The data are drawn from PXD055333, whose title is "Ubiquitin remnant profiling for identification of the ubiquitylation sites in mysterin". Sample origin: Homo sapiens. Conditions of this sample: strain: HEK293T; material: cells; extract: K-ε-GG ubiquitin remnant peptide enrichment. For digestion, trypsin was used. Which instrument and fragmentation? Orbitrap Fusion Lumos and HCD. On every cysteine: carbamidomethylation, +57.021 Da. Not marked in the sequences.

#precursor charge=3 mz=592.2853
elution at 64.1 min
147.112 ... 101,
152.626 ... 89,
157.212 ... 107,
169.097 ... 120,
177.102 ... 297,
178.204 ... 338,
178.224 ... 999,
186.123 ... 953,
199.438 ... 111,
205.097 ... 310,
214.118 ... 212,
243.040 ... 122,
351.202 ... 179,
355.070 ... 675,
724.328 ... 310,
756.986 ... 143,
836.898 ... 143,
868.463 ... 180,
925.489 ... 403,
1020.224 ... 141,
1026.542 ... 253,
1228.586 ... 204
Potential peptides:
- NVGFESDTGGAFK(gg)GFK - 0.90
Mods: a diglycine remnant of ubiquitin on K13; Elemental formula: C79H115N21O26; Intensity explained: 39%; Backbone bonds with an ion: 7 of 15; Protein: Nuclear pore complex protein Nup50 (NUP50, Q9UKX7); Protein positions: 47-62; Taxon: Homo sapiens; Residues whose order the peaks leave open: N1-V2, G3-E5, S6-D7, G10-K13, G14-F15
Ions assigned:
| m/z | ion |
|---|---|
| 147.112 | y1 |
| 186.123 | a2 |
| 214.118 | b2 |
| 351.202 | y3 |
| 868.463 | y7 |
| 925.489 | y8 |
| 1026.542 | y9 |
| 1228.586 | y11 |